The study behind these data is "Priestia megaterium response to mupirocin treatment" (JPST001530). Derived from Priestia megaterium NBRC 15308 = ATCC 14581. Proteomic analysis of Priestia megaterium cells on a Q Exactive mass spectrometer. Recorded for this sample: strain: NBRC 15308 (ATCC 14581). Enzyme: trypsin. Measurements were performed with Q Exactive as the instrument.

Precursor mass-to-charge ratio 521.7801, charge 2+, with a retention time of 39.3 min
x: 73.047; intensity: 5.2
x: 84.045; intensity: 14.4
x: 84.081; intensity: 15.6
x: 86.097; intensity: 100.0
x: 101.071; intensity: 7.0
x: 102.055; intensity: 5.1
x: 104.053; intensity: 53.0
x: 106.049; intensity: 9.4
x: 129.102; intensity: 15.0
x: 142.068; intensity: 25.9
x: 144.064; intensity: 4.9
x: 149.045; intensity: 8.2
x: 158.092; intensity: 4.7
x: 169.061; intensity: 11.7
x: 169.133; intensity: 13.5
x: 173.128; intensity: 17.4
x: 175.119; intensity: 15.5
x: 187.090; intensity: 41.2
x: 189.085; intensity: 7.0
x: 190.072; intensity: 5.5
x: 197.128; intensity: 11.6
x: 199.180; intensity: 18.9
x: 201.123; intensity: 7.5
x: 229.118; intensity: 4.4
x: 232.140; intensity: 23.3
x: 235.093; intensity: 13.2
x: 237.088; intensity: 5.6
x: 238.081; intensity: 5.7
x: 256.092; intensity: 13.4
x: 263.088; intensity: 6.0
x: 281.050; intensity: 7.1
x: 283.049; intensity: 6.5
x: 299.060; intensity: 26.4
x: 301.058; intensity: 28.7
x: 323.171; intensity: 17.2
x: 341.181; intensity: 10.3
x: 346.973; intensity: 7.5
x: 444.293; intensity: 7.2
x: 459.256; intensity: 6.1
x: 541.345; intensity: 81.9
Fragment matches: y1 +R = 175.119 | y2 +G = 232.140 | y4 +VI = 444.293 | y5 +P = 541.345 | y1-NH3 = 158.092 | b2-H2O = 169.061 | b3-H2O = 256.092 | a1 = 102.055 | immonium E-H2O = 84.045 | immonium L/I = 86.097
Rank 1: EGSLDPVIGR
Match confidence: good, 90%
Elemental formula: C44H75N13O16
Theoretical neutral mass: 1041.5455 Da
Error: +0.2 ppm
Explained intensity: 40%
Backbone bonds with an ion: 4 of 9
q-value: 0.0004